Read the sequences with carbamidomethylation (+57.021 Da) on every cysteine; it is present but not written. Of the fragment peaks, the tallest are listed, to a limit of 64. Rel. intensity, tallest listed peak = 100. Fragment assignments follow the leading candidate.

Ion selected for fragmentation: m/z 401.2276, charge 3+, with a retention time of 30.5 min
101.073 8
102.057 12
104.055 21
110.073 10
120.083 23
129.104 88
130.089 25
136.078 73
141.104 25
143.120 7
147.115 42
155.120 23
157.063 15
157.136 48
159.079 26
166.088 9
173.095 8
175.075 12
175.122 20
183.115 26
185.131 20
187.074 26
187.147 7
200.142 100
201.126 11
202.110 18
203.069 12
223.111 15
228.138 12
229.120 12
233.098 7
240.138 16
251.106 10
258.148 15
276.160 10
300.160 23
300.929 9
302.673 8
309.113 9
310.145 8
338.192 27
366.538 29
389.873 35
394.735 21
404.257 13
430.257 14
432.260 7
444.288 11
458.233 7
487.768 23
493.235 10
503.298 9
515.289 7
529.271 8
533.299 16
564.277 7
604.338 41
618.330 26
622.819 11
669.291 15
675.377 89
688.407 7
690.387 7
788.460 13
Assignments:
y1 147.115
y2 276.160
y3 404.257
y4 533.299
y5 604.338
y5++ 302.673
y6 675.377
y6++ 338.192
y7 788.460
y7++ 394.735
y8++ 430.257
y9++ 487.768
b2 228.138
y1-H2O 129.104
y1-NH3 130.089
y2-H2O 258.148
y4-H2O 515.289
a2 200.142
IDA internal 300.160
AEKE internal 458.233
immonium E 102.057
Candidate: NIDAIAAEKEK (prob. 0.90)
Mods: none | Calculated mass: 1200.6350 Da | Precursor error: +21.6 ppm | Intensity explained: 46% | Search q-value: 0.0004 | From protein: Ribosome-recycling factor (frr, A0A2R8A0F8) | Measured neutral mass: 1200.661 Da | Order not fixed by the main ion series: N1-I2

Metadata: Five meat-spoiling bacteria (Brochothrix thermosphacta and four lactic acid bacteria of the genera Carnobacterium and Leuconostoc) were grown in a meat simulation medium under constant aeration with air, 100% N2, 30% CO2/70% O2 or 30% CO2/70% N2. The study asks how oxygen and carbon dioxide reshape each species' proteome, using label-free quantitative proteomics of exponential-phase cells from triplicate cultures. Conditions of this sample: material: bacterial cells; medium: meat simulation medium; time: exponential growth phase. The proteins underwent trypsin digestion. The spectra come from Q Exactive HF-X, and fragmentation was by HCD.